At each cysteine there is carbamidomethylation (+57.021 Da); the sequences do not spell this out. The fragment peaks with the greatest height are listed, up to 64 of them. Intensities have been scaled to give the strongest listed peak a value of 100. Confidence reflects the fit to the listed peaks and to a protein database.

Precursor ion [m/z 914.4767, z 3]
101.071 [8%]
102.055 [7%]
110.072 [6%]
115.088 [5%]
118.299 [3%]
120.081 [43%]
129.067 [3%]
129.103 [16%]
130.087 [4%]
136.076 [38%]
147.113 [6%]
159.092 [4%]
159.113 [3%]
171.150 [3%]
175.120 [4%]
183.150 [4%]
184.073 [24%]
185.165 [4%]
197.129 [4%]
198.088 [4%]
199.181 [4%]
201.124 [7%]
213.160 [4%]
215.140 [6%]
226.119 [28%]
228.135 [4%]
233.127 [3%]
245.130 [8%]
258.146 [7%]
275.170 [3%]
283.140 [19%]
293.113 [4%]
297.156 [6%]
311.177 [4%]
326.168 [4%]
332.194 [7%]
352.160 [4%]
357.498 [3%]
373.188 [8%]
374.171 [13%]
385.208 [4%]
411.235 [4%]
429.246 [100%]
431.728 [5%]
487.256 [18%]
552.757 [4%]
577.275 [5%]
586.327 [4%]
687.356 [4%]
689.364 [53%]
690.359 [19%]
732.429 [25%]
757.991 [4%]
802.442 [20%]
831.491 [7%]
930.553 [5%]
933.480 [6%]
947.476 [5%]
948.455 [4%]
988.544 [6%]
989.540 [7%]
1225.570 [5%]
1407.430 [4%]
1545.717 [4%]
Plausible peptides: {"SSPQFGFTLAAYELLQSVLPYPGQK": "90%"}
Chemical formula: C129H193N29O37
Error: -1.1 ppm
Matched intensity: 64%
Bond coverage: 7 of 24
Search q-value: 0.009
Stretches of unproven order: S1-Q16, S17-V18, P20-Y21
Explained peaks: y1 at 147.113; y2 at 275.170; y3 at 332.194; y4 at 429.246; y6 at 689.364; y7 at 802.442; y9 at 988.544; y1-18 at 129.103; y1-17 at 130.087; y2-17 at 258.146; y4-18 at 411.235; b9-18 at 947.476; b9-17 at 948.455; int VL-28 at 185.165; int TL-18 at 197.129; int VL at 213.160; int TL at 215.140; int PQ at 226.119; int PGQ at 283.140; int YE at 293.113; int PQF at 373.188; int PQFGF at 577.275; imm. Q at 101.071; imm. E at 102.055; imm. F at 120.081; imm. Y at 136.076; y9 M+1 at 989.540

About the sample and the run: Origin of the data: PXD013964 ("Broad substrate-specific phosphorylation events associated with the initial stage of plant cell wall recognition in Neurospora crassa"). The sample was taken from Neurospora crassa. Proteolysis: trypsin. Note that the instrument was Q Exactive.